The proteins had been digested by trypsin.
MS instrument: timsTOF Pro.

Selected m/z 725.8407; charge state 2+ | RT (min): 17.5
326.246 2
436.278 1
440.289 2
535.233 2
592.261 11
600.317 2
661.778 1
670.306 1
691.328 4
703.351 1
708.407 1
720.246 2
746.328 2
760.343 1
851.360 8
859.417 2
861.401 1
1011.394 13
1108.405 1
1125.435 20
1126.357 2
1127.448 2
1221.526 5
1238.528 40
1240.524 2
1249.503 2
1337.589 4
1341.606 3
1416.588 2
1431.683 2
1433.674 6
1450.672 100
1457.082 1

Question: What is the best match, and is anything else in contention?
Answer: {"LVINC(cam)C(cam)VGESGDK": 0.99}

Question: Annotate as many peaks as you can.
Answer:
- y5, 535.233
- y6, 592.261
- y7, 691.328
- y8, 851.360
- y9, 1011.394
- y10, 1125.435
- y11, 1238.528
- y12, 1337.589
- b3, 326.246
- b4, 440.289
- b5, 600.317
- b6, 760.343
- b7, 859.417
- y10-NH3, 1108.405
- precursor, 1450.672

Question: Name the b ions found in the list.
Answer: b3, b4, b5, b6 and b7.

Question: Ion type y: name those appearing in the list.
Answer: y5, y6, y7, y8, y9, y10, y11 and y12.

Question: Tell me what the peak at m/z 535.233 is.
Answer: The peak at m/z 535.233 is assigned to y5, which represents the last 5 residues (ESGDK), charge 1+.